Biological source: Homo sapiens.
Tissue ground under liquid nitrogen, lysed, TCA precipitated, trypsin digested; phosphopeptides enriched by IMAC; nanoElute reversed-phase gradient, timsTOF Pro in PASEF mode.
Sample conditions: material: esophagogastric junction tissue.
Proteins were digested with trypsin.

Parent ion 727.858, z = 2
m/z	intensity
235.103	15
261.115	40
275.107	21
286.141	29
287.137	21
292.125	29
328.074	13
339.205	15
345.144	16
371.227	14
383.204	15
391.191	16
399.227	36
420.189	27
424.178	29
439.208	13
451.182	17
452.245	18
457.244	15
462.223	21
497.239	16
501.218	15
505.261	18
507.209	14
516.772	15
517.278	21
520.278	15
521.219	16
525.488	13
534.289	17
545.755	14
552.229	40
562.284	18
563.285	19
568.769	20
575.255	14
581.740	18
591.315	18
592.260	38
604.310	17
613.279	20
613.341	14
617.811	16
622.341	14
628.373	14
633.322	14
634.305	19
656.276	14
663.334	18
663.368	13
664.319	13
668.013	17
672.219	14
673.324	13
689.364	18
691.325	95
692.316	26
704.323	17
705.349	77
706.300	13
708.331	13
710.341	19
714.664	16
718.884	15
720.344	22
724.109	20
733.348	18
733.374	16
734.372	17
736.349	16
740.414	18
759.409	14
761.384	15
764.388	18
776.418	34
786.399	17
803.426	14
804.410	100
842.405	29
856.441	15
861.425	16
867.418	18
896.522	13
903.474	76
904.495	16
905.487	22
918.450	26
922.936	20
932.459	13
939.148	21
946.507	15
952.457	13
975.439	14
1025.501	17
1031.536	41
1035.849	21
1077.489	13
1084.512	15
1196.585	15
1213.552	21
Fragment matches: y3 +AGN 261.115, y4 +Y 424.178, y7 +LVQ 764.388, b3 +VAD 286.141, b4 +L 399.227, b5 +Y 562.284, b6 +E 691.325, b7 +L 804.410, b8 +V 903.474, b9 +Q 1031.536, b6-H2O 673.324, b7-H2O 786.399, a4 371.227, a5 534.289, a6 663.334, a7 776.418, int YAG 292.125, int YELV 505.261, int DLYE 521.219
Assignment: VADLYELVQYAGN
Confidence in the match: firm
Mods: none
Formula: C66H99N15O22
Calculated mass: 1453.7089 Da
Cleavages seen: 8 of 12
Species: Homo sapiens
Measured neutral mass: 1453.701 Da
Cleavage: one end was not made by the enzyme